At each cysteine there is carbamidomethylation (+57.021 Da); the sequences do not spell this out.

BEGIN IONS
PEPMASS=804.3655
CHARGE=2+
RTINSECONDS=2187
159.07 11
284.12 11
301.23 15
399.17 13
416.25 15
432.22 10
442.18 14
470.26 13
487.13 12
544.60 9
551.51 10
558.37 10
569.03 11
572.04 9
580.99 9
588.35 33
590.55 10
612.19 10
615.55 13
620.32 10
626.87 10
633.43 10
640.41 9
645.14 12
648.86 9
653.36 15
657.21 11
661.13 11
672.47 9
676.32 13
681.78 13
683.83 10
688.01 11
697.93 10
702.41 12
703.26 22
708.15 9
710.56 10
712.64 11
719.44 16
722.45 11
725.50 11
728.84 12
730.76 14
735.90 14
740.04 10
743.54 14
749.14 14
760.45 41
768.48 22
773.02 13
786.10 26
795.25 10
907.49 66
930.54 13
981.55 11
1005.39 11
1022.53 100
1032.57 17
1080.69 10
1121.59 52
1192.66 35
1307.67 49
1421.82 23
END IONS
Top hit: WNDAVDFGDGVWAR (0.99)
Formula: C73H98N20O22
Theoretical neutral mass: 1606.7165 Da
Precursor error: -0.0 ppm
Share of listed intensity explained: 46%
Bond coverage: 9 of 13
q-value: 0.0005
Observed mass: 1606.716 Da
Residues the ladder does not order: G8-D9, G10-V11, W12-R14
Identified fragments: 284.12 (b2-NH3), 301.23 (b2), 399.17 (b3-NH3), 416.25 (b3), 432.22 (y3), 470.26 (b4-NH3), 487.13 (b4), 558.37 (a5), 588.35 (y5), 760.45 (y7), 907.49 (y8), 1022.53 (y9), 1121.59 (y10), 1192.66 (y11), 1307.67 (y12), 1421.82 (y13)

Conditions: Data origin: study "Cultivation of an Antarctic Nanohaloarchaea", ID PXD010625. Sample details: run type: fraction series; organism: Candidatus Nanohaloarchaeum antarcticus with Halorubrum lacusprofundi (enrichment co-culture); material: cells (whole cell protein extract); extract: SDS-PAGE gel slice, in-gel trypsin digest; fraction: gel slice 175-315 kDa. The digesting enzyme was trypsin. Instrument for these spectra: Orbitrap Fusion Lumos. The fragment scans are low resolution (about ±0.5 m/z).